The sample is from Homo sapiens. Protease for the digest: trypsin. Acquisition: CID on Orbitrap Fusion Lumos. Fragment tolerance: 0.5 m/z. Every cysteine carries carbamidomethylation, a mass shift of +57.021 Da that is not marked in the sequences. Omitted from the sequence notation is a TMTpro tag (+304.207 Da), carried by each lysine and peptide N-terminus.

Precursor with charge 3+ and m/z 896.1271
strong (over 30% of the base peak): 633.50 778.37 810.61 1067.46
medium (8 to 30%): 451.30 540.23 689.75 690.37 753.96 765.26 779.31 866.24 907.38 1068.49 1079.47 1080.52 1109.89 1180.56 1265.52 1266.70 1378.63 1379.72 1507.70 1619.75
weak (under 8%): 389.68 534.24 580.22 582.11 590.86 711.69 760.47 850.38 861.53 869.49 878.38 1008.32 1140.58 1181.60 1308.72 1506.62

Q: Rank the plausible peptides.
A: IGGSEEMAWLQICEPTEK (prob. 0.99)

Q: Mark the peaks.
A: 389.68 -> y(4)²⁺; 451.30 -> y(1); 534.24 -> y(6)²⁺; 540.23 -> b(8)²⁺; 580.22 -> y(2); 590.86 -> y(7)²⁺; 633.50 -> b(9)²⁺; 689.75 -> b(10)²⁺; 711.69 -> y(9)²⁺; 753.96 -> b(11)²⁺; 760.47 -> y(4)-H2O; 778.37 -> y(4); 779.31 -> y(4)+i; 810.61 -> b(12)²⁺; 907.38 -> y(5); 1008.32 -> b(7); 1067.46 -> y(6); 1068.49 -> y(6)+i; 1079.47 -> b(8); 1080.52 -> b(8)+i; 1180.56 -> y(7); 1181.60 -> y(7)+i; 1265.52 -> b(9); 1266.70 -> b(9)+i; 1308.72 -> y(8); 1378.63 -> b(10); 1379.72 -> b(10)+i; 1506.62 -> b(11); 1619.75 -> b(12)

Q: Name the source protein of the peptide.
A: Myomesin-2 (MYOM2, P54296), residues 1279 to 1296.

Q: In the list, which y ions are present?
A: y1, y2, y4, y5, y6, y7, y8 and y9.